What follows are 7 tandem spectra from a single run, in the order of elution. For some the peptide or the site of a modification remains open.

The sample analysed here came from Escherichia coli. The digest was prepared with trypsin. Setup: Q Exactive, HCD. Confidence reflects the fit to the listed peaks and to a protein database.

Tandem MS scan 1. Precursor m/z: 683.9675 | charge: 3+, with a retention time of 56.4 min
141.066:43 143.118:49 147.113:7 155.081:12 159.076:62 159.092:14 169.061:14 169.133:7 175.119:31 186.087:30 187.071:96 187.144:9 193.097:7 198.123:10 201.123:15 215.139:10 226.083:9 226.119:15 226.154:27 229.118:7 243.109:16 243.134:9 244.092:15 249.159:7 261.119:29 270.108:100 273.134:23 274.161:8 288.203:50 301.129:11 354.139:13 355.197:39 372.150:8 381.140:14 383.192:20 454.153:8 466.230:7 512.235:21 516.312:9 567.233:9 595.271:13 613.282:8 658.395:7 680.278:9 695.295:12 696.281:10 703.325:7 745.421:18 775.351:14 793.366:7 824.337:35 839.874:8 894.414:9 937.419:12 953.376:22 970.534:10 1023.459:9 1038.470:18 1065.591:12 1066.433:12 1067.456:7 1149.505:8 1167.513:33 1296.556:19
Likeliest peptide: GEGQPGDIETLEQLC(+305.07)R
Confidence: high, 85%
Monoisotopic mass: 2048.8779 Da
Bond coverage: 9 of 15
Taxon: Escherichia coli
Fragment matches: y1 = 175.12; y3 = 696.28; y4 = 824.34; y5 = 953.38; y7 = 1167.51; y8 = 1296.56; y12++ = 839.87; b2 = 187.07; b3 = 244.09; b4 = 372.15; y7-H2O = 1149.51; b2-H2O = 169.06; b3-H2O = 226.08; b4-H2O = 354.14; a2 = 159.08; PGD internal = 270.11; PGDI internal = 383.19; PGDIE internal = 512.24; PGDIET internal = 613.28

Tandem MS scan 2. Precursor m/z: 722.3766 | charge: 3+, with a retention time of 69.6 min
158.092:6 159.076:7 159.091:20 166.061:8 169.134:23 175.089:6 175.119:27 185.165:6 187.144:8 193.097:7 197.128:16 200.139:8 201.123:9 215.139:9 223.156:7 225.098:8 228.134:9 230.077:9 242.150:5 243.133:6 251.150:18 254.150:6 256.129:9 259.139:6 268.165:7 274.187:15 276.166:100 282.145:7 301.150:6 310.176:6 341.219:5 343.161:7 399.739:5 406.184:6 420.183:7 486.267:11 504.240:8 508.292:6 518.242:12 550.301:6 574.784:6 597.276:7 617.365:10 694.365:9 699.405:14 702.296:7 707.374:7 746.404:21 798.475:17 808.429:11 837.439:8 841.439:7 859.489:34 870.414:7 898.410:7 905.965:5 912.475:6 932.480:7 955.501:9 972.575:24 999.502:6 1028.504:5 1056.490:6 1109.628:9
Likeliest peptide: SAPVHSSFGWHLIELLDTR
Confidence: very high, 99%
Monoisotopic mass: 2164.1065 Da
Bond coverage: 12 of 18
Taxon: Escherichia coli
Fragment matches: y1 = 175.12; y2 = 276.17; y5 = 617.37; y6 = 746.40; y7 = 859.49; y8 = 972.58; y9 = 1109.63; y14++ = 837.44; y15++ = 905.97; y16++ = 955.50; b2 = 159.08; b3 = 256.13; b9 = 870.41; b10 = 1056.49; b11++ = 597.28; y1-NH3 = 158.09; y2-NH3 = 259.14; y4-H2O = 486.27; a3 = 228.13; PV-CO internal = 169.13; PV internal = 197.13; IE-CO internal = 215.14; HL-CO internal = 223.16; HS internal = 225.10; IE internal = 243.13; HL internal = 251.15; APV internal = 268.17; imm W = 159.09

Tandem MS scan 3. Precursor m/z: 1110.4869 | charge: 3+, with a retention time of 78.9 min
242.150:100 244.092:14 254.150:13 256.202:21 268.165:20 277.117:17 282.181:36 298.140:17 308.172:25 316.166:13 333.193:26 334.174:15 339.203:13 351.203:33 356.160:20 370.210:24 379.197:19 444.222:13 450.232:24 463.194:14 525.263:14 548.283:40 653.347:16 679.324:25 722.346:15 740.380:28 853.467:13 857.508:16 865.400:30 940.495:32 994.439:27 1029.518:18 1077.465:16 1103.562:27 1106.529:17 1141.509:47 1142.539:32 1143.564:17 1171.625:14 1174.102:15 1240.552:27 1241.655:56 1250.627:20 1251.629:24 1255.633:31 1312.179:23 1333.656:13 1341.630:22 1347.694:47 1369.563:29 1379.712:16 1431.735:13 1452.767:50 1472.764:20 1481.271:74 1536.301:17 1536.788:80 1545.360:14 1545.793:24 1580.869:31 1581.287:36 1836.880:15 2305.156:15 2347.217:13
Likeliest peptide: IGYYAQDHEYEFEN(+0.98)DLTVFEWMSQWK
Confidence: moderate, 75%
Close rivals: IGYYAQDHEYEFENDLTVFEWMSQWK isolated at M+1 - very low, 15%
Taxon: Escherichia coli
Fragment matches, assuming the first: y2 = 333.19; y4 = 548.28; y5 = 679.32; y6 = 865.40; y7 = 994.44; y8 = 1141.51; y10 = 1341.63; b3 = 334.17; b9 = 1077.47; b11 = 1369.56; y3-NH3 = 444.22; b3-H2O = 316.17; FEW internal = 463.19

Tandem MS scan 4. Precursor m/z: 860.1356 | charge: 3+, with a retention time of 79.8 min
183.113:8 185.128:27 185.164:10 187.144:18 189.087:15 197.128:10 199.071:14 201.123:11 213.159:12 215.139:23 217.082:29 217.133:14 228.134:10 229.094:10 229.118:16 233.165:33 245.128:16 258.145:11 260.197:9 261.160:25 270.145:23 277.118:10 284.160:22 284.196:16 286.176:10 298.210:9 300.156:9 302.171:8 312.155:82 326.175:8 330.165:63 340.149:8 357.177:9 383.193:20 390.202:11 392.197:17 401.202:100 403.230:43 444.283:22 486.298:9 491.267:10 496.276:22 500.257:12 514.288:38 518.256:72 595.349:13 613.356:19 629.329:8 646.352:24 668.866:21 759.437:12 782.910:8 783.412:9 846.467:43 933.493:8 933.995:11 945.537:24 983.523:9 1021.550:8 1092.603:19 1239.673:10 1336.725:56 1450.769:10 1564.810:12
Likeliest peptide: DTIALVVSTLNNPFFVSLKDGAQK isolated at M+1
Confidence: very high, 99%
Monoisotopic mass: 2576.3850 Da
Bond coverage: 17 of 23
Taxon: Escherichia coli
Fragment matches: y4 = 403.23; y5 = 518.26; y6 = 646.35; y7 = 759.44; y8 = 846.47; y9 = 945.54; y10 = 1092.60; y11 = 1239.67; y12 = 1336.73; y12++ = 668.87; y13 = 1450.77; y14 = 1564.81; y14++ = 782.91; y17++ = 933.49; b2 = 217.08; b3 = 330.17; b4 = 401.20; b5 = 514.29; b6 = 613.36; y2-NH3 = 258.15; y6-NH3 = 629.33; b2-H2O = 199.07; b3-H2O = 312.16; b4-H2O = 383.19; b5-H2O = 496.28; b6-H2O = 595.35; a2 = 189.09; a3 = 302.17; SL-H2O internal = 183.11; IA internal = 185.13; LV-CO internal = 185.16; TI-CO internal = 187.14; TI-H2O internal = 197.13; SL internal = 201.12; LV internal = 213.16; TI internal = 215.14; PF-CO internal = 217.13; LN internal = 228.13; NN internal = 229.09; PF internal = 245.13; ALV internal = 284.20; TIA internal = 286.18; IAL internal = 298.21; PFF internal = 392.20; PFFV internal = 491.27; y14++ iso1 = 783.41; y17++ iso1 = 934.00

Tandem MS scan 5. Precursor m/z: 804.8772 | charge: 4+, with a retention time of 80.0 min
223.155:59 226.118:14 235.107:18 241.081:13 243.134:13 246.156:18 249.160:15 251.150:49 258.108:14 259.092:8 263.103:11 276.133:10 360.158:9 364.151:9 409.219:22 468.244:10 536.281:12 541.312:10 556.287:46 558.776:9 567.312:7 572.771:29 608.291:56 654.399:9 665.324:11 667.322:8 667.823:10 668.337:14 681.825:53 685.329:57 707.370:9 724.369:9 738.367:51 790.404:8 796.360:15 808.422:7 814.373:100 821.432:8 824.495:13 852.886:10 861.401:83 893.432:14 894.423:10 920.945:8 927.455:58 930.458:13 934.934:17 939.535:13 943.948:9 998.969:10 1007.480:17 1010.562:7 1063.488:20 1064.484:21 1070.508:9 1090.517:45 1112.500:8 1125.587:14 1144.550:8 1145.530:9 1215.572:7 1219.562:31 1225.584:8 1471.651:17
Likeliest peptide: HIGLDELDNHAFLMDFQEYLEEFYAR isolated at M+1
Confidence: very high, 99%
Monoisotopic mass: 3214.4706 Da
Bond coverage: 19 of 25
Taxon: Escherichia coli
Fragment matches: y2 = 246.16; y3 = 409.22; y4 = 556.29; y5 = 685.33; y6 = 814.37; y7 = 927.46; y8 = 1090.52; y9 = 1219.56; b2 = 251.15; b5 = 536.28; b6 = 665.32; b8 = 893.43; b9 = 1007.48; b10++ = 572.77; b11 = 1215.57; b11++ = 608.29; b12++ = 681.83; b13++ = 738.37; b15++ = 861.40; b16++ = 934.93; b17++ = 998.97; b18++ = 1063.49; y5-H2O = 667.32; y6-H2O = 796.36; b15-NH3++ = 852.89; a2 = 223.16; YA internal = 235.11; EE-H2O internal = 241.08; EL internal = 243.13; QE internal = 258.11; EE internal = 259.09; DF internal = 263.10; FQ internal = 276.13; LMD internal = 360.16

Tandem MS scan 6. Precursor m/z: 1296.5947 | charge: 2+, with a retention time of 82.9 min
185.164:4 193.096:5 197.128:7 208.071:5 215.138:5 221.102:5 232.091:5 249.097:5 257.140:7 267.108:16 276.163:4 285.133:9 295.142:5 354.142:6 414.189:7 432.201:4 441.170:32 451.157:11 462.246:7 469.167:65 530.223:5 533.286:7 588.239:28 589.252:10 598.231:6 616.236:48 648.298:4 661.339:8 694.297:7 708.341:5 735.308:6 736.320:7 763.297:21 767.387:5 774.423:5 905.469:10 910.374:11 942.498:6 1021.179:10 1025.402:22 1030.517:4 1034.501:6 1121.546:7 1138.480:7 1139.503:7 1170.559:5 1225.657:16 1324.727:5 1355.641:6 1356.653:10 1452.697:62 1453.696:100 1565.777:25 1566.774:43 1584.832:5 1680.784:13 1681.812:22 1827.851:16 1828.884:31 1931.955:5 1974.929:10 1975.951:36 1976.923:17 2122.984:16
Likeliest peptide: DSEHFFFDLPSFSEMLQAWTR isolated at M+2
Confidence: very high, 99%
Monoisotopic mass: 2589.1635 Da
Bond coverage: 15 of 20
Taxon: Escherichia coli
Fragment matches: y2 = 276.16; y3 = 462.25; y4 = 533.29; y5 = 661.34; y6 = 774.42; y7 = 905.47; y8 = 1034.50; y9 = 1121.55; y11 = 1355.64; y12 = 1452.70; y13 = 1565.78; y14 = 1680.78; y15 = 1827.85; y16 = 1974.93; b4 = 469.17; b5 = 616.24; b6 = 763.30; b7 = 910.37; b8 = 1025.40; b9 = 1138.48; b12++ = 735.31; b4-H2O = 451.16; b5-H2O = 598.23; a4 = 441.17; a5 = 588.24; EH-H2O internal = 249.10; HF-CO internal = 257.14; EH internal = 267.11; HF internal = 285.13; FF internal = 295.14; SEH internal = 354.14; HFF internal = 432.20; y11 iso1 = 1356.65; y12 iso1 = 1453.70; y13 iso1 = 1566.77

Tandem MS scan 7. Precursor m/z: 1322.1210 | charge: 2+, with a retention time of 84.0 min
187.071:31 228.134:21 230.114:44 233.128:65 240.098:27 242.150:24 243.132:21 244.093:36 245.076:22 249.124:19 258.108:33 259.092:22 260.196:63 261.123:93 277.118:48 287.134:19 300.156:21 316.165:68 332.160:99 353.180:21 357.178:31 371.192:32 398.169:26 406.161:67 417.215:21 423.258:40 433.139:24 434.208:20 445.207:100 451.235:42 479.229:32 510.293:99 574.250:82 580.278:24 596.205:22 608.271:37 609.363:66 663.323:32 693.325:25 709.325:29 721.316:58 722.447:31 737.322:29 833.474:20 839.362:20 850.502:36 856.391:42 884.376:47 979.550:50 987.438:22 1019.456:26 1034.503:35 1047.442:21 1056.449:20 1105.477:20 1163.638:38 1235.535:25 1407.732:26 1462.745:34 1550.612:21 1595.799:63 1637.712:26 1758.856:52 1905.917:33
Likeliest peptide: YPAFEEFYGMEDAIEQIVSYLK isolated at M+1
Confidence: very high, 99%
Monoisotopic mass: 2641.2298 Da
Bond coverage: 16 of 21
Taxon: Escherichia coli
Fragment matches: y2 = 260.20; y3 = 423.26; y4 = 510.29; y5 = 609.36; y6 = 722.45; y7 = 850.50; y8 = 979.55; y12 = 1407.73; y14 = 1595.80; y15 = 1758.86; y16 = 1905.92; b2 = 261.12; b3 = 332.16; b4 = 479.23; b5 = 608.27; b6 = 737.32; b7 = 884.38; b8 = 1047.44; b13 = 1550.61; y7-NH3 = 833.47; a2 = 233.13; a4 = 451.24; a5 = 580.28; a7 = 856.39; a8 = 1019.46; DA internal = 187.07; EQ-CO internal = 230.11; EQ-H2O internal = 240.10; QI internal = 242.15; IE internal = 243.13; ED internal = 245.08; FE-CO internal = 249.12; EQ internal = 258.11; EE internal = 259.09; FE internal = 277.12; DAI internal = 300.16; PAF internal = 316.17; IEQ-H2O internal = 353.18; IEQ internal = 371.19; FEE internal = 406.16; GMED internal = 433.14; PAFE internal = 445.21; PAFEE internal = 574.25; PAFEEF internal = 721.32